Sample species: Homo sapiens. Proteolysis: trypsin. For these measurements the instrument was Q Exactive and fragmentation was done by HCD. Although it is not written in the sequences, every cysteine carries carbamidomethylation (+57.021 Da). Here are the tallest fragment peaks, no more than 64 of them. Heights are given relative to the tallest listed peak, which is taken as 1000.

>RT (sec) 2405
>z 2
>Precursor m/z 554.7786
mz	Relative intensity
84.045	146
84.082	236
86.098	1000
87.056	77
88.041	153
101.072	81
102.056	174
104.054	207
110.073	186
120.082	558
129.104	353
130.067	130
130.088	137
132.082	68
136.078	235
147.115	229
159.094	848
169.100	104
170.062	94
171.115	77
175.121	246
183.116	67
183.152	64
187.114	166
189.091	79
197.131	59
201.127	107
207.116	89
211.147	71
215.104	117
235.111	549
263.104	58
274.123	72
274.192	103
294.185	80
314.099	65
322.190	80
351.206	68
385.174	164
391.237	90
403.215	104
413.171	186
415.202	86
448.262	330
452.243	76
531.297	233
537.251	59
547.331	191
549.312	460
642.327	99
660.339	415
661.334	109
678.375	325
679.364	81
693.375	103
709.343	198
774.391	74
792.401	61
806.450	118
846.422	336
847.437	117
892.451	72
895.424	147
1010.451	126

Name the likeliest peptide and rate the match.
ESDVMVGPFK
Est. probability: 99%

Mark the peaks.
* 147.115 = y1
* 294.185 = y2
* 391.237 = y3
* 448.262 = y4
* 547.331 = y5
* 678.375 = y6
* 129.104 = y1-H2O
* 130.088 = y1-NH3
* 314.099 = b3-H2O
* 413.171 = b4-H2O
* 102.056 = a1
* 189.091 = a2
* 84.045 = immonium E-H2O
* 84.082 = immonium K-NH3
* 88.041 = immonium D
* 104.054 = immonium M
* 120.082 = immonium F